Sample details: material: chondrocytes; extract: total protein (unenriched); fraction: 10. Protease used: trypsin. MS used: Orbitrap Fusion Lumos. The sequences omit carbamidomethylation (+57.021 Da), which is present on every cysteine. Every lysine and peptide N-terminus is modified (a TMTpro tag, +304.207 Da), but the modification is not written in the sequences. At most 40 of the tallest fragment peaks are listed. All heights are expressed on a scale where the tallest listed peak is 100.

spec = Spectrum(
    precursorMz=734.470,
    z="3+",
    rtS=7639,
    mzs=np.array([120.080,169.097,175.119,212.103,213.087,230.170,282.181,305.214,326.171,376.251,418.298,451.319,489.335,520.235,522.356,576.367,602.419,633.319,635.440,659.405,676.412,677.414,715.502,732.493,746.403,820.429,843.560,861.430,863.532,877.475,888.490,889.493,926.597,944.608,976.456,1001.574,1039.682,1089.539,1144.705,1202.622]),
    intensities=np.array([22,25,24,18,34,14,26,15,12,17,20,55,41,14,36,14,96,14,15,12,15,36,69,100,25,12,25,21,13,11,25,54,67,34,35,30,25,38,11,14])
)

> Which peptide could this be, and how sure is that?
AIIIQTLPALMPLAK, 99%

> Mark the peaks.
mz,ion
169.10,int PA
282.18,int LPA
305.21,cleaved tag
376.25,b1
451.32,y1
489.34,b2
522.36,y2
602.42,b3
635.44,y3
715.50,b4
732.49,y4
843.56,b5
863.53,y5
926.60,b6-H2O
944.61,b6
1039.68,b7-H2O
1144.71,y8

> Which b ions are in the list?
b1, b2, b3, b4, b5 and b6.